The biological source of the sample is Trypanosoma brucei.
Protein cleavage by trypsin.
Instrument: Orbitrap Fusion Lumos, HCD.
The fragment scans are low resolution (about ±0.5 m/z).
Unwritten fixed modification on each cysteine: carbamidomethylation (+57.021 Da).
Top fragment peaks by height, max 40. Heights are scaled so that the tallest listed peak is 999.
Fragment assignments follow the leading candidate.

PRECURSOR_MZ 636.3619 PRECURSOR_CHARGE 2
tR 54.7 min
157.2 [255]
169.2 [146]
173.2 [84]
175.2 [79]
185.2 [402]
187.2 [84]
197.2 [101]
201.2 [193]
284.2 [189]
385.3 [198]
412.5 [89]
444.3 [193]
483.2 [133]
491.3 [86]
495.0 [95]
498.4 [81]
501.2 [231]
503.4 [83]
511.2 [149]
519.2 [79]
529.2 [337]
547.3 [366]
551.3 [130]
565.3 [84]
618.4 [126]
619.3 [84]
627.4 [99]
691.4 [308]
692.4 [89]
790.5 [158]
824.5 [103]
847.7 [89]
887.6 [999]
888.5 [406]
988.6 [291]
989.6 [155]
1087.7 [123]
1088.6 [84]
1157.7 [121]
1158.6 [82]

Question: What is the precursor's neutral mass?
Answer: From (m/z − 1.00728) × 2 we get 1270.709 Da.

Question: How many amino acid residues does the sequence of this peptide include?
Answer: Residue count: 12.

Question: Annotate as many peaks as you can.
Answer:
175.2  y1
491.3  y4
691.4  y6
790.5  y7
887.6  y8
444.3  y8(2+)
988.6  y9
495.0  y9(2+)
1087.7  y10
185.2  b2
284.2  b3
385.3  b4
157.2  a2 or y1-H2O
627.4  prec-H2O(2+)
692.4  y6 13C
888.5  y8 13C
989.6  y9 13C
1088.6  y10 13C

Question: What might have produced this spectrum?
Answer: ALVTPVSLMNAR
Posterior probability: 99%